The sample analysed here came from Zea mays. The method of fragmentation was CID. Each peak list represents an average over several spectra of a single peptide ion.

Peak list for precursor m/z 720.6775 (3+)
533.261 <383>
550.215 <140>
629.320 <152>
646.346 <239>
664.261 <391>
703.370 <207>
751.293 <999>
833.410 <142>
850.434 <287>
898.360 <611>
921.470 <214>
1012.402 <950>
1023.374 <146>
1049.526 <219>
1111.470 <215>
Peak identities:
664.261: y5
751.293: y6 +S
898.360: y7 +F
1012.402: y8 +N
1111.470: y9 +V
533.261: b5
646.346: b6 +L
703.370: b7 +G
850.434: b8 +F
921.470: b9 +A
1049.526: b10 +Q
629.320: b6-NH3
833.410: b8-NH3
Proposed sequence: ALYNALGFAQVNFSNDMER
Match probability: 0.99
Modifications: none; Chemical formula: C95H142N26O30S; Share of listed intensity explained: 95%; Order taken from the database: A1-A5, N15-R19